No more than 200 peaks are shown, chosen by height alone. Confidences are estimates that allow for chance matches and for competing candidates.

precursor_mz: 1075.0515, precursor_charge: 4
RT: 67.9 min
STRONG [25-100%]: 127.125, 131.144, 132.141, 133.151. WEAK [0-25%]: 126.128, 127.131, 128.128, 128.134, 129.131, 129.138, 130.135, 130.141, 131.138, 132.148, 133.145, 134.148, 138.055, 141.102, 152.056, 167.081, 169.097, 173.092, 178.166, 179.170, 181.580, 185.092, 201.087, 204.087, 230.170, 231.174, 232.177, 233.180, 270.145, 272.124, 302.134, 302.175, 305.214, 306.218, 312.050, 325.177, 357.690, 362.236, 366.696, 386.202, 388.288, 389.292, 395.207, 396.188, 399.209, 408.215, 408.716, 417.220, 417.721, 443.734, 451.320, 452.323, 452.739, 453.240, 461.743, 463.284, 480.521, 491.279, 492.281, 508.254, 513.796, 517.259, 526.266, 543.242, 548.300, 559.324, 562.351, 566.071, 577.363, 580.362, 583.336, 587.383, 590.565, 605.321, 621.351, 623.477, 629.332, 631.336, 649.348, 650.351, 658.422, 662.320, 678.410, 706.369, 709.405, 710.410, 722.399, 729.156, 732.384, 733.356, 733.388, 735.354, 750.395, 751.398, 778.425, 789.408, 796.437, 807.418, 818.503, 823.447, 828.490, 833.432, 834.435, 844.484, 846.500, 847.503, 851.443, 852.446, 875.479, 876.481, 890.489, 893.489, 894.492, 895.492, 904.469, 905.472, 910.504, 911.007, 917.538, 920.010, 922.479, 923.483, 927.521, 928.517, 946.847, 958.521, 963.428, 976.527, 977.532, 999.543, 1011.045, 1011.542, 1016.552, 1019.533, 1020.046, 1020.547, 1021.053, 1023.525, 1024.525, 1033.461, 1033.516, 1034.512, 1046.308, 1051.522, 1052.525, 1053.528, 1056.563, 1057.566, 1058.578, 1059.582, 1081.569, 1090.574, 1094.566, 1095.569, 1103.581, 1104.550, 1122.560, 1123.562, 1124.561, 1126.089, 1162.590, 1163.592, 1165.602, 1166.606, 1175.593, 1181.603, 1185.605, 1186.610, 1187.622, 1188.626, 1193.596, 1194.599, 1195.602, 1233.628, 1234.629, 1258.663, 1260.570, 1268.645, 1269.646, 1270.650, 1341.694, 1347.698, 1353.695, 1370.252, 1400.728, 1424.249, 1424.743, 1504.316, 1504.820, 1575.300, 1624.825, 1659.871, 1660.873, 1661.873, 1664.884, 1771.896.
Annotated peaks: y1 +K[TMTpro] = 451.320, y2 +E = 580.362, y3 +E = 709.405, y4 +S = 796.437, y5 +P = 893.489, y8 +GET[Phospho] = 1260.570, b1 +[TMTpro]-G = 362.236, b2 +E = 491.279, b3 +G = 548.300, b4 +T = 649.348, b5 +T = 750.395, b6 +T = 851.443, b7 +A = 922.479, b8 +E = 1051.522, b9 +A = 1122.560, b10 +A = 1193.596, b16^2 = 1020.046, b18^2 +PD = 1126.089, y2-H2O = 562.351, y4-H2O = 778.425, y5-H2O = 875.479, y6-H3PO4 = 976.527, y8-H3PO4 = 1162.590, y9-H3PO4 = 1233.628, y12-H3PO4^2 = 910.504, b4-H2O = 631.336, b5-H2O = 732.384, b6-H2O = 833.432, b7-H2O = 904.469, b8-H2O = 1033.516, b9-H2O = 1104.550, b10-H2O = 1175.593, b16-H2O^2 = 1011.045, b16-NH3^2 = 1011.542, b19-H2O^2 = 1181.603, a2 = 463.284, a4 = 621.351, a5 = 722.399, a6 = 823.447, a8 = 1023.525, a9 = 1094.566, a10 = 1165.602, AP-CO internal = 141.102, PS-H2O internal = 167.081, AP internal = 169.097, TA internal = 173.092, PS internal = 185.092, AE internal = 201.087, PAT internal = 270.145, AEA internal = 272.124, TAE internal = 302.134, GSK[TMTpro] internal = 577.363, PGK[TMTpro] internal = 587.383, PGK[TMTpro]A internal = 658.422, TGSK[TMTpro] internal = 678.410, PGK[TMTpro]AGE internal = 844.484, PATGSK[TMTpro] internal = 846.500, intact tag = 305.214, reporter = 126.128, reporter = 127.125, reporter = 127.131, reporter = 128.128, reporter = 128.134, reporter = 129.131, reporter = 129.138, reporter = 130.135, reporter = 130.141, reporter = 131.138, reporter = 131.144, reporter = 132.141, reporter = 132.148, reporter = 133.145, reporter = 133.151, reporter = 134.148, intact tag isotope = 306.218, y1 isotope = 452.323, b2 isotope = 492.281, b4 isotope = 650.351, y3 isotope = 710.410, b5-H2O isotope = 733.388, b5 isotope = 751.398, b6-H2O isotope = 834.435, PATGSK[TMTpro] internal isotope = 847.503, b6 isotope = 852.446, y5-H2O isotope = 876.481, y5 isotope = 894.492, y5 2nd isotope = 895.492, b7-H2O isotope = 905.472, y12-H3PO4^2 isotope = 911.007, b7 isotope = 923.483, y6-H3PO4 isotope = 977.532, b16^2 isotope = 1020.547, b16^2 2nd isotope = 1021.053, a8 isotope = 1024.525, b8-H2O isotope = 1034.512, b8 isotope = 1052.525, b8 2nd isotope = 1053.528, a9 isotope = 1095.569, b9 isotope = 1123.562, b9 2nd isotope = 1124.561, y8-H3PO4 isotope = 1163.592, a10 isotope = 1166.606, b10 isotope = 1194.599, b10 2nd isotope = 1195.602, y9-H3PO4 isotope = 1234.629
Best hit: [TMTpro]-GEGTTTAEAAPATGSK[TMTpro]PDEPGK[TMTpro]AGET[Phospho]PSEEK[TMTpro] (0.99)
Mods: a TMTpro tag on the N-terminus, a TMTpro tag on K16, a TMTpro tag on K22, phosphorylation on T26 and a TMTpro tag on K31
Chemical formula: C155[13C]28H299N38[15N]8O68P
Mass error: -0.6 ppm
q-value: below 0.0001
Species: Homo sapiens
Measured neutral mass: 4296.177 Da
Order taken from the database: P11-K16, P17-D18, E19-A23, G24-T26

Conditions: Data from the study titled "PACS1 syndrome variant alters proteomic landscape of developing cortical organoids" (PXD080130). Sample from Homo sapiens. Conditions of this sample: material: cortical organoids. The digest was prepared with trypsin. Instrument = Orbitrap Fusion Lumos; fragmentation = HCD.